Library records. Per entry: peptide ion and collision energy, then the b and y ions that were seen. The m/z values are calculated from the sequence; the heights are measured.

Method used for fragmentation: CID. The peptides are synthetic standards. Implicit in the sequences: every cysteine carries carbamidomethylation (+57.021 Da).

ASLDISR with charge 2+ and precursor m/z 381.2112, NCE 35
159.076, 33 <b2+>
175.119, 5 <y1+>
262.151, 19 <y2+>
272.160, 5 <b3+>
302.177, 44 <y5++>
345.693, 13 <y6++>
375.235, 40 <y3+>
387.187, 6 <b4+>
490.262, 79 <y4+>
500.271, 10 <b5+>
587.304, 2 <b6+>
603.346, 100 <y5+>
690.378, 7 <y6+>

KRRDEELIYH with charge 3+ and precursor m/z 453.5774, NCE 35
156.077, 13 <y1+>
221.156, 1 <b3++>
278.669, 15 <b4++>
319.140, 4 <y2+>
343.191, 3 <b5++>
407.712, 3 <b6++>
432.224, 4 <y3+>
441.304, 5 <b3+>
464.254, 7 <b7++>
520.796, 28 <b8++>
537.764, 3 <y8++>
545.308, 2 <y4+>
556.331, 47 <b4+>
602.328, 100 <b9++>
615.815, 1 <y9++>
803.393, 3 <y6+>

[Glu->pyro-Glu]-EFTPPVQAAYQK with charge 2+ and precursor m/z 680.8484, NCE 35
275.171, 1 <y2+>
360.155, 2 <b3+>
438.235, 5 <y3+>
501.274, 100 <y9++>
509.272, 5 <y4+>
551.798, 9 <y10++>
580.309, 8 <y5+>
625.332, 2 <y11++>
653.329, 10 <b6+>
708.367, 11 <y6+>
781.388, 3 <b7+>
852.425, 4 <b8+>
904.489, 3 <y8+>
923.462, 5 <b9+>
1001.541, 4 <y9+>
1086.526, 3 <b10+>
1214.584, 1 <b11+>

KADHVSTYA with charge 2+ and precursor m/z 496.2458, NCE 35
253.118, 14 <y2+>
315.166, 2 <b3+>
354.166, 2 <y3+>
370.190, 3 <b7++>
441.198, 5 <y4+>
452.225, 100 <b4+>
540.266, 3 <y5+>
551.294, 17 <b5+>
638.326, 6 <b6+>
677.325, 3 <y6+>
739.373, 18 <b7+>
792.352, 4 <y7+>
863.389, 4 <y8+>
902.437, 3 <b8+>

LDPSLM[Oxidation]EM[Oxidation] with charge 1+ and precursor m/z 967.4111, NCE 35
442.131, 12 <y3+>
526.287, 2 <b5+>
555.215, 5 <y4+>
673.323, 17 <b6+>
739.300, 100 <y6+>
802.365, 25 <b7+>
854.327, 2 <y7+>

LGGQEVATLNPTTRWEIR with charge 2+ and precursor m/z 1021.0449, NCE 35
288.203, 14 <y2+>
356.193, 5 <b4+>
417.246, 2 <y3+>
485.235, 7 <b5+>
584.304, 6 <b6+>
586.812, 5 <y9++>
603.325, 23 <y4+>
643.354, 5 <y10++>
655.341, 3 <b7+>
693.878, 11 <y11++>
719.886, 6 <b14++>
729.397, 12 <y12++>
756.389, 7 <b8+>
759.426, 3 <y5+>
778.931, 91 <y13++>
812.926, 2 <b15++>
843.452, 15 <y14++>
860.474, 7 <y6+>
869.473, 10 <b9+>
877.447, 3 <b16++>
907.481, 11 <y15++>
935.992, 26 <y16++>
961.521, 3 <y7+>
964.503, 12 <y17++>
983.516, 11 <b10+>
1058.574, 22 <y8+>
1172.617, 11 <y9+>
1181.616, 1 <b12+>
1282.664, 1 <b13+>
1285.701, 6 <y10+>
1386.749, 5 <y11+>
1438.765, 11 <b14+>
1457.786, 7 <y12+>
1624.844, 6 <b15+>
1753.887, 100 <b16+>
1866.971, 34 <b17+>

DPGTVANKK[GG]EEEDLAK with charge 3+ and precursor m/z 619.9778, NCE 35
213.087, 7 <b2+>
270.108, 7 <b3+>
331.234, 11 <y3+>
371.156, 26 <b4+>
446.261, 7 <y4+>
470.225, 11 <b5+>
513.272, 11 <b9++>
538.267, 11 <y8++>
541.262, 11 <b6+>
577.794, 7 <b10++>
602.314, 33 <y9++>
642.315, 4 <b11++>
655.305, 4 <b7+>
659.336, 26 <y10++>
694.854, 93 <y11++>
704.346, 15 <y6+>
706.836, 7 <b12++>
744.389, 100 <y12++>
764.350, 7 <b13++>
794.912, 30 <y13++>
820.892, 7 <b14++>
823.423, 59 <y14++>
833.389, 15 <y7+>
856.410, 15 <b15++>

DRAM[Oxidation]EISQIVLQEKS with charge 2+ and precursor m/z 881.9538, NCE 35
363.187, 9 <y3+>
410.187, 2 <b7++>
474.216, 18 <b8++>
490.208, 4 <b4+>
491.246, 13 <y4+>
516.290, 7 <y9++>
530.758, 16 <b9++>
572.832, 2 <y10++>
580.292, 18 <b10++>
604.330, 36 <y5+>
619.250, 16 <b5+>
636.834, 13 <b11++>
637.354, 2 <y11++>
700.864, 11 <b12++>
703.398, 29 <y6+>
732.334, 51 <b6+>
765.385, 22 <b13++>
816.483, 11 <y7+>
819.367, 22 <b7+>
824.440, 69 <y14++>
829.433, 11 <b14++>
944.541, 2 <y8+>
947.425, 27 <b8+>
1031.573, 20 <y9+>
1060.509, 60 <b9+>
1144.657, 9 <y10+>
1159.578, 100 <b10+>
1272.662, 76 <b11+>
1273.700, 29 <y11+>
1400.720, 47 <b12+>
1491.772, 2 <y13+>
1529.763, 40 <b13+>

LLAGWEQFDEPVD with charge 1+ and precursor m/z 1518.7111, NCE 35
670.356, 4 <b6+>
798.414, 8 <b7+>
849.362, 5 <y7+>
945.483, 17 <b8+>
978.405, 2 <y8+>
1060.510, 30 <b9+>
1189.552, 100 <b10+>
1221.506, 5 <y10+>
1286.605, 2 <b11+>
1292.543, 7 <y11+>
1385.674, 46 <b12+>

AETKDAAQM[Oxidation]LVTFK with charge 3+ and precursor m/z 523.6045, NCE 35
201.087, 8 <b2+>
294.181, 2 <y2+>
344.169, 2 <b7++>
377.712, 6 <y6++>
395.229, 14 <y3+>
408.198, 6 <b8++>
441.741, 14 <y7++>
477.260, 4 <y8++>
481.716, 10 <b9++>
494.297, 13 <y4+>
512.778, 13 <y9++>
538.258, 6 <b10++>
570.292, 3 <y10++>
587.792, 7 <b11++>
607.381, 14 <y5+>
616.294, 3 <b6+>
634.339, 3 <y11++>
638.316, 3 <b12++>
684.863, 100 <y12++>
687.331, 7 <b7+>
749.385, 4 <y13++>
754.417, 17 <y6+>
815.389, 2 <b8+>
882.475, 2 <y7+>

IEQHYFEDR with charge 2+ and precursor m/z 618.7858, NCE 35
175.119, 4 <y1+>
243.134, 20 <b2+>
290.146, 34 <y2+>
336.161, 1 <b5++>
371.193, 11 <b3+>
419.188, 17 <y3+>
433.693, 21 <y6++>
497.723, 34 <y7++>
508.251, 25 <b4+>
531.730, 3 <b8++>
562.244, 42 <y8++>
566.257, 68 <y4+>
671.315, 32 <b5+>
729.320, 100 <y5+>
818.383, 10 <b6+>
866.379, 82 <y6+>
947.426, 37 <b7+>
994.438, 42 <y7+>
1062.453, 31 <b8+>
1123.480, 4 <y8+>